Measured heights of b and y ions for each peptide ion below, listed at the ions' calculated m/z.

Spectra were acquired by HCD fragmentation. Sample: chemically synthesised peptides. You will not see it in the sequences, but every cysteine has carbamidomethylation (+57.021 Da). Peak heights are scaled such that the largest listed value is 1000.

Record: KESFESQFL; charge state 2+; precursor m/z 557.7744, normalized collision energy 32
(132.1019,790) (y1)
(258.1448,60) (b2)
(279.1703,690) (y2)
(345.1768,90) (b3)
(492.2453,140) (b4)
(621.2878,480) (b5)
(708.3199,180) (b6)
(836.3785,1000) (b7)
(983.4469,320) (b8)

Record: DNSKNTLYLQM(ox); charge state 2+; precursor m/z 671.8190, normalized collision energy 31
(166.0532,1000) (y1)
(230.0771,100) (b2)
(294.1118,840) (y2)
(317.1092,50) (b3)
(387.1931,30) (b7^2)
(407.1959,500) (y3)
(445.2041,50) (b4)
(468.7247,70) (b8^2)
(559.2471,140) (b5)
(570.2592,250) (y4)
(660.2947,130) (b6)
(773.3788,390) (b7)
(784.3909,30) (y6)
(936.4421,410) (b8)
(1049.5262,180) (b9)
(1113.5609,60) (y9)
(1177.5848,70) (b10)

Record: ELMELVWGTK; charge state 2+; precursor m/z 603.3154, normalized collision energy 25
(147.1128,90) (y1)
(243.1339,690) (b2)
(248.1605,70) (y2)
(305.1819,500) (y3)
(374.1744,210) (b3)
(416.7318,30) (y7^2)
(482.2520,550) (y8^2)
(491.2613,1000) (y4)
(503.2170,80) (b4)
(538.7941,40) (y9^2)
(590.3297,840) (y5)
(616.3011,50) (b5)
(703.4138,870) (y6)
(715.3695,40) (b6)
(832.4564,790) (y7)
(901.4488,10) (b7)
(963.4968,790) (y8)
(1076.5809,20) (y9)

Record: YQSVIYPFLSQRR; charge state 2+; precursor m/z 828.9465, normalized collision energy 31
(175.1190,667) (y1)
(292.1292,1000) (b2)
(379.1612,667) (b3)
(533.7933,333) (y8^2)
(590.3353,333) (y9^2)
(683.3855,333) (y11^2)
(747.4148,333) (y12^2)
(903.5159,1000) (y7)
(1066.5792,667) (y8)
(1365.7638,333) (y11)

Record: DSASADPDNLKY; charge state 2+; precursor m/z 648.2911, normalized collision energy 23
(182.0812,160) (y1)
(203.0663,250) (b2)
(274.1034,330) (b3)
(310.1761,500) (y2)
(361.1354,350) (b4)
(375.1951,30) (y6^2)
(423.2602,90) (y3)
(432.1725,150) (b5)
(432.7085,20) (y7^2)
(468.2271,20) (y8^2)
(511.7431,80) (y9^2)
(537.3031,70) (y4)
(547.1995,240) (b6)
(547.2617,190) (y10^2)
(557.7542,30) (b11^2)
(590.7776,30) (y11^2)
(652.3301,30) (y5)
(749.3828,1000) (y6)
(864.4098,590) (y7)
(873.3221,40) (b9)
(935.4469,460) (y8)
(986.4061,240) (b10)
(1022.4789,640) (y9)
(1093.5160,150) (y10)
(1114.5011,30) (b11)

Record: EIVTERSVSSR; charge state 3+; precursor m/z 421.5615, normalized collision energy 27
(175.1190,50) (y1)
(243.1339,30) (b2)
(262.1510,10) (y2)
(346.1959,70) (y6^2)
(349.1830,80) (y3)
(410.7172,160) (y7^2)
(461.2411,1000) (y8^2)
(510.7753,780) (y9^2)
(535.2834,20) (y5)
(544.7828,80) (b10^2)
(567.3173,40) (y10^2)

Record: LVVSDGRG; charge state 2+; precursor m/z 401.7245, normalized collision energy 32
(213.1598,210) (b2)
(232.1404,10) (y2)
(289.1619,440) (y3)
(345.1825,60) (y7^2)
(404.1888,60) (y4)
(491.2209,370) (y5)
(590.2892,1000) (y6)
(689.3577,140) (y7)

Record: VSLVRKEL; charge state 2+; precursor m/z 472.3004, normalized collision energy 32
(132.1019,100) (y1)
(261.1445,40) (y2)
(342.2318,10) (b6^2)
(389.2395,120) (y3)
(406.7531,650) (b7^2)
(555.3613,1000) (b5)
(683.4563,640) (b6)
(812.4988,50) (b7)

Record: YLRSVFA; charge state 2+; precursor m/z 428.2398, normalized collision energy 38
(237.1234,320) (y2)
(260.6476,20) (b4^2)
(277.1547,100) (b2)
(433.2558,560) (b3)
(520.2878,1000) (b4)
(579.3250,240) (y5)
(619.3562,560) (b5)
(692.4090,200) (y6)
(766.4246,50) (b6)

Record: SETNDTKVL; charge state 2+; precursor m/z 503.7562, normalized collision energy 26
(132.1019,404) (y1)
(217.0819,1000) (b2)
(231.1703,212) (y2)
(318.1296,162) (b3)
(359.2653,111) (y3)
(388.6747,40) (b7^2)
(395.7189,222) (y7^2)
(432.1725,131) (b4)
(438.2089,51) (b8^2)
(460.2402,20) (y8^2)
(460.3130,192) (y4)
(547.1995,71) (b5)
(575.3399,192) (y5)
(648.2471,121) (b6)
(689.3828,323) (y6)
(776.3421,151) (b7)
(790.4305,929) (y7)
(875.4105,293) (b8)
(919.4731,10) (y8)

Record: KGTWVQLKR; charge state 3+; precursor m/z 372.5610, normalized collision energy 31
(175.1190,560) (y1)
(186.1237,50) (b2)
(303.2139,290) (y2)
(322.2161,70) (y5^2)
(415.2558,200) (y6^2)
(416.2980,650) (y3)
(465.7796,80) (y7^2)
(473.2507,240) (b4)
(494.2903,100) (y8^2)
(544.3566,1000) (y4)
(572.3191,60) (b5)
(643.4250,620) (y5)
(829.5043,230) (y6)

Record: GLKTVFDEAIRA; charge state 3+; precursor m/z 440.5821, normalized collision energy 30
(171.1128,80) (b2)
(215.6423,30) (y4^2)
(246.1561,270) (y2)
(299.2078,70) (b3)
(359.2401,760) (y3)
(400.2554,110) (b4)
(430.2773,1000) (y4)
(499.3239,360) (b5)
(559.3198,620) (y5)
(575.3168,130) (y10^2)
(646.3923,80) (b6)
(674.3468,640) (y6)
(761.4192,150) (b7)
(821.4152,80) (y7)
(890.4618,30) (b8)
(920.4836,40) (y8)
(1021.5313,30) (y9)

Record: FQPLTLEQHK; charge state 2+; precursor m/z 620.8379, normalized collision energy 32
(147.1128,30) (y1)
(276.1343,370) (b2)
(284.1717,40) (y2)
(378.2060,10) (y6^2)
(412.2303,50) (y3)
(434.7480,10) (y7^2)
(483.2744,480) (y8^2)
(541.2729,50) (y4)
(654.3569,60) (y5)
(755.4046,220) (y6)
(868.4887,70) (y7)
(965.5414,1000) (y8)

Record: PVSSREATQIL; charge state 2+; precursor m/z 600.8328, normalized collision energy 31
(132.1019,130) (y1)
(197.1284,220) (b2)
(245.1860,150) (y2)
(284.1605,30) (b3)
(364.1903,30) (b7^2)
(414.7141,80) (b8^2)
(478.7434,600) (b9^2)
(527.2936,30) (b5)
(535.2855,70) (b10^2)
(656.3362,30) (b6)
(727.3734,120) (b7)
(828.4210,250) (b8)
(917.5051,40) (y8)
(956.4796,1000) (b9)
(1004.5371,520) (y9)
(1069.5636,100) (b10)
(1103.6055,120) (y10)